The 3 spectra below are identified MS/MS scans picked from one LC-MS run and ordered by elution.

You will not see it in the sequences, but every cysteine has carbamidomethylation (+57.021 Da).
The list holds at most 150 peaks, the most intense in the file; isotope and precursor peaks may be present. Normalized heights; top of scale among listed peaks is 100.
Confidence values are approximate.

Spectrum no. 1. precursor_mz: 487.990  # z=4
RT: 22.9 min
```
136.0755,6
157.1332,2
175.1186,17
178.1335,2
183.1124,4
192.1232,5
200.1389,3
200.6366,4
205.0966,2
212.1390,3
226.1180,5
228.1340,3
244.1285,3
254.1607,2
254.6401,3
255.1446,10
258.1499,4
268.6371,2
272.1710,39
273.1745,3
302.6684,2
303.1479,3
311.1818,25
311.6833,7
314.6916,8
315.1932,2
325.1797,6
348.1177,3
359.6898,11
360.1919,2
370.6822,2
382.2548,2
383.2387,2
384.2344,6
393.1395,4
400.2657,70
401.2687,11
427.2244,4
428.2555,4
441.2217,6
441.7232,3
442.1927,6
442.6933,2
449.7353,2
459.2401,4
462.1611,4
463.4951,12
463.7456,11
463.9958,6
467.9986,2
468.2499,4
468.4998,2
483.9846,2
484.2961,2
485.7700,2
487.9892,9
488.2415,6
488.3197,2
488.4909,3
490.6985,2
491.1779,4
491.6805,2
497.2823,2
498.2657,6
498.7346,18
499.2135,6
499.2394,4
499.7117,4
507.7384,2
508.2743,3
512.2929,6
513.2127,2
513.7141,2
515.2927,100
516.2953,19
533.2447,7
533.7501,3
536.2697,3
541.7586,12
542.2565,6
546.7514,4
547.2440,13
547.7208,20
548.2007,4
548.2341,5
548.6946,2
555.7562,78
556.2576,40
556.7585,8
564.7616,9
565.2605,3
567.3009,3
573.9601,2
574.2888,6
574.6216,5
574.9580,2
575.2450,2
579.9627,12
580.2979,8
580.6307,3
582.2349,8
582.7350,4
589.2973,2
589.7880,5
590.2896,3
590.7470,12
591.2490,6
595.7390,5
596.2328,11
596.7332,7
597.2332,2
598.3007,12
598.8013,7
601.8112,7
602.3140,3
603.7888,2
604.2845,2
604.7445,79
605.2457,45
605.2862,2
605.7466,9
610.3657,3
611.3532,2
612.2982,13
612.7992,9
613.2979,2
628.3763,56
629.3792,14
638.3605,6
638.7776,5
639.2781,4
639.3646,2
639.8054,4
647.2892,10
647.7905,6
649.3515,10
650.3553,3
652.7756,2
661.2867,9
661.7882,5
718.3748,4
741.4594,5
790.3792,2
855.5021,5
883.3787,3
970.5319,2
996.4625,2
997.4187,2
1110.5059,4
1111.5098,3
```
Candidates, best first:
1. INRQHS[Phospho]YDNILDKPR (high, 99%)
PTMs: phosphorylation on S6 | Formula: C80H130N27O28P | Bond coverage: 13 of 14 | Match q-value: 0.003 | Protein match: Glutamate receptor ionotropic, NMDA 2A (Grin2a, P35436) | Organism: Mus musculus | Observed mass: 1947.931 Da
Matched peaks: {"136.0755": "imm Y", "175.1186": "y1", "192.1232": "y3-NH3 2+", "200.1389": "a2", "200.6366": "y3 2+", "228.1340": "b2", "244.1285": "int DK", "254.1607": "y2-H2O", "255.1446": "y2-NH3", "258.1499": "y4 2+", "272.1710": "y2", "273.1745": "y2 isotope", "314.6916": "y5 2+", "315.1932": "y5 2+ isotope", "325.1797": "b5 2+", "359.6898": "b6-H3PO4 2+", "360.1919": "b6-H3PO4 2+ isotope", "382.2548": "y3-H2O", "383.2387": "y3-NH3", "384.2344": "b3", "393.1395": "int YDN", "400.2657": "y3", "401.2687": "y3 isotope", "428.2555": "y7 2+", "441.2217": "b7-H3PO4 2+", "441.7232": "b7-H3PO4 2+ isotope", "463.4951": "parent-H3PO4 4+", "463.7456": "parent-H3PO4 4+ isotope", "463.9958": "parent-H3PO4 4+ 2nd isotope", "484.2961": "a4", "485.7700": "y8 2+", "487.9892": "parent 4+", "488.2415": "parent 4+ isotope", "488.4909": "parent 4+ 2nd isotope", "497.2823": "y4-H2O", "498.2657": "y4-NH3", "498.7346": "b8-H3PO4 2+", "499.2394": "b8-H3PO4 2+ isotope", "512.2929": "b4", "515.2927": "y4", "516.2953": "y4 isotope", "536.2697": "int NRQH", "547.7208": "b8 2+", "555.7562": "b9-H3PO4 2+", "556.2576": "b9-H3PO4 2+ isotope", "556.7585": "b9-H3PO4 2+ 2nd isotope", "567.3009": "y9 2+", "595.7390": "b9-H2O 2+", "596.2328": "b9-NH3 2+", "596.7332": "b9-NH3 2+ isotope", "597.2332": "b9-NH3 2+ 2nd isotope", "601.8112": "y10-H3PO4 2+", "602.3140": "y10-H3PO4 2+ isotope", "604.7445": "b9 2+", "605.2457": "b9 2+ isotope", "605.7466": "b9 2+ 2nd isotope", "610.3657": "y5-H2O", "611.3532": "y5-NH3", "612.2982": "b10-H3PO4 2+", "612.7992": "b10-H3PO4 2+ isotope", "613.2979": "b10-H3PO4 2+ 2nd isotope", "628.3763": "y5", "629.3792": "y5 isotope", "649.3515": "b5", "650.3553": "b5 isotope", "652.7756": "b10-NH3 2+", "661.2867": "b10 2+", "661.7882": "b10 2+ isotope", "718.3748": "b6-H3PO4", "741.4594": "y6", "855.5021": "y7", "970.5319": "y8", "996.4625": "b8-H3PO4", "1110.5059": "b9-H3PO4", "1111.5098": "b9-H3PO4 isotope"}

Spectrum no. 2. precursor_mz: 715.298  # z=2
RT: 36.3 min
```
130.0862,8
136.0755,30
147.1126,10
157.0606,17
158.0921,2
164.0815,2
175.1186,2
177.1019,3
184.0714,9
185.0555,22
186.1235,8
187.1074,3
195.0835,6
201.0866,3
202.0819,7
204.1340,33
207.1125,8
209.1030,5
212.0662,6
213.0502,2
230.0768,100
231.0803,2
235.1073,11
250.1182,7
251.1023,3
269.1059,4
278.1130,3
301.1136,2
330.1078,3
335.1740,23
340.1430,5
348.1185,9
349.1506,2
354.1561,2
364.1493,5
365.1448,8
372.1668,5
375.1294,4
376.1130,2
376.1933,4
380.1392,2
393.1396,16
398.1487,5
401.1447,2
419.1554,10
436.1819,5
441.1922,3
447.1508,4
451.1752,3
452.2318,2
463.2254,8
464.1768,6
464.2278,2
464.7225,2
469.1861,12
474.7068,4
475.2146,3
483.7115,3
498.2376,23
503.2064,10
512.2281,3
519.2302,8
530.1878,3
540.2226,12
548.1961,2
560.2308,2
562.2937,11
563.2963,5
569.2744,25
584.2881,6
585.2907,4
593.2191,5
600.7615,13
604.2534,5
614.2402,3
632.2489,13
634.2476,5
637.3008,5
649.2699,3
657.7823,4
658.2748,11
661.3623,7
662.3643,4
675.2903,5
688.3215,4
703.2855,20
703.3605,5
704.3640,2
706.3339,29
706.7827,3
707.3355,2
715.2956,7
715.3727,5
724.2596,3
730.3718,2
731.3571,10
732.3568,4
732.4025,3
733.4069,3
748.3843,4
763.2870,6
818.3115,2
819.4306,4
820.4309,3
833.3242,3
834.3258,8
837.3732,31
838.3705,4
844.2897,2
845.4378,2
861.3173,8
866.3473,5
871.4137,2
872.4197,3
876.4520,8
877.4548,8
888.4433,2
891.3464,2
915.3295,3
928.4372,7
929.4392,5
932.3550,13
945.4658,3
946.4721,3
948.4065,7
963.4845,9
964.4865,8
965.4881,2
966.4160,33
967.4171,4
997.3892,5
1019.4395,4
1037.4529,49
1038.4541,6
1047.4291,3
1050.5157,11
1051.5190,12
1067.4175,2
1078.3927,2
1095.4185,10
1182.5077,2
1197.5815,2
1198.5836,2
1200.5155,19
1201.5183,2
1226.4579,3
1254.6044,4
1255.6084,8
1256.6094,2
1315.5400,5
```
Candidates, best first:
1. NN[Deamidated]YAEMHAYMGK (fairly high, 85%)
2. N[Deamidated]NYAEMHAYMGK (very low, 15%)
Same sequence; the site is what is uncertain.
PTMs: deamidation on N2 | Formula: C61H88N16O20S2 | Bond coverage: 11 of 11 | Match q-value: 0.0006 | Protein match: Glutamate receptor ionotropic, NMDA 2B (Grin2b, Q01097) | Organism: Mus musculus | Observed mass: 1428.581 Da
Matched peaks for the leading candidate: {"130.0862": "y1-NH3", "136.0755": "imm Y", "147.1126": "y1", "186.1235": "y2-H2O", "187.1074": "y2-NH3", "201.0866": "int AE", "202.0819": "a2", "204.1340": "y2", "207.1125": "int YA-CO", "209.1030": "int HA", "212.0662": "b2-H2O", "213.0502": "b2-NH3", "230.0768": "b2", "231.0803": "b2 isotope", "235.1073": "int YA", "269.1059": "int MH", "335.1740": "y3", "340.1430": "int MHA", "364.1493": "int YAE", "365.1448": "a3", "372.1668": "int HAY", "375.1294": "b3-H2O", "376.1130": "b3-NH3", "380.1392": "int EMH-H2O", "393.1396": "b3", "398.1487": "int EMH", "436.1819": "a4", "447.1508": "b4-NH3", "464.1768": "b4", "469.1861": "int AEMH", "474.7068": "y8-H2O 2+", "483.7115": "y8 2+", "498.2376": "y4", "503.2064": "int MHAY", "519.2302": "y9 2+", "569.2744": "y5", "593.2191": "b5", "600.7615": "y10 2+", "649.2699": "y11-H2O 2+", "658.2748": "y11 2+", "706.3339": "y6", "706.7827": "parent-NH3 2+", "707.3355": "y6 isotope", "715.2956": "parent 2+", "724.2596": "b6", "833.3242": "a7", "837.3732": "y7", "838.3705": "y7 isotope", "844.2897": "b7-NH3", "861.3173": "b7", "915.3295": "b8-NH3", "932.3550": "b8", "948.4065": "y8-H2O", "966.4160": "y8", "967.4171": "y8 isotope", "1019.4395": "y9-H2O", "1037.4529": "y9", "1038.4541": "y9 isotope", "1067.4175": "a9", "1078.3927": "b9-NH3", "1095.4185": "b9", "1182.5077": "y10-H2O", "1200.5155": "y10", "1201.5183": "y10 isotope", "1226.4579": "b10", "1315.5400": "y11"}

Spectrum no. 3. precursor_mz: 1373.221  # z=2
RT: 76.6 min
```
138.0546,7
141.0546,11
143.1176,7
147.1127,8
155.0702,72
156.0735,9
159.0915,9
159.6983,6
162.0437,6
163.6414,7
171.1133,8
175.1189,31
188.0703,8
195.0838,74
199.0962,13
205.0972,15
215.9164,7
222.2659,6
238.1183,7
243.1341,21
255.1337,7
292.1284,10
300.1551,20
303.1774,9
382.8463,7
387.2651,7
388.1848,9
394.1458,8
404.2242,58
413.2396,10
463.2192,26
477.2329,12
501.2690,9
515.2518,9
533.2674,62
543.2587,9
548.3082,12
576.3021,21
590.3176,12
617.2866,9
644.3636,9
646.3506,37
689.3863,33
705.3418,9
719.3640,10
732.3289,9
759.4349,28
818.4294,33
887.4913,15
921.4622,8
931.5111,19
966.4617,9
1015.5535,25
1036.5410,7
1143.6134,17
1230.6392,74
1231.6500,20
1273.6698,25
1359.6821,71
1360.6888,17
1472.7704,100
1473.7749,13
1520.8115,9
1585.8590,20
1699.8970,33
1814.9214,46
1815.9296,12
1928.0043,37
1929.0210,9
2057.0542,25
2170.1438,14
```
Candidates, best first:
1. AVEYLLELN[Deamidated]NIIESQQQLLETQR (high, 98%)
PTMs: deamidation on N9 | Formula: C120H197N31O42 | Bond coverage: 21 of 22 | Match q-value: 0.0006 | Protein match: IQ motif and SEC7 domain-containing protein 2 (Iqsec2, Q5DU25) | Organism: Mus musculus | Observed mass: 2744.427 Da
Matched peaks: {"143.1176": "a2", "171.1133": "b2", "175.1189": "y1", "243.1341": "int LE", "300.1551": "b3", "303.1774": "y2", "404.2242": "y3", "463.2192": "b4", "515.2518": "y4-H2O", "533.2674": "y4", "548.3082": "a5", "576.3021": "b5", "646.3506": "y5", "689.3863": "b6", "759.4349": "y6", "818.4294": "b7", "887.4913": "y7", "931.5111": "b8", "1015.5535": "y8", "1143.6134": "y9", "1230.6392": "y10", "1231.6500": "y10 isotope", "1273.6698": "b11", "1359.6821": "y11", "1360.6888": "y11 isotope", "1472.7704": "y12", "1473.7749": "y12 isotope", "1585.8590": "y13", "1699.8970": "y14", "1814.9214": "y15", "1815.9296": "y15 isotope", "1928.0043": "y16", "1929.0210": "y16 isotope", "2057.0542": "y17", "2170.1438": "y18"}

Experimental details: The specimen is from Mus musculus. GFP nanobody immunoisolation; DTT reduction, IAA alkylation, TCA/acetone precipitation, trypsin/LysC digestion, HLB desalting; 20% of peptides analysed by nano-LC-MS/MS on a Q Exactive Plus with an 85 min gradient. The sample: genotype: PSD95-GFP knock-in, Cre in CaMKII excitatory neurons; neuron type: excitatory; extract: GFP nanobody pull-down of PSD95 complexes. Proteolysis was carried out with trypsin. Tandem mass spectra were obtained by HCD.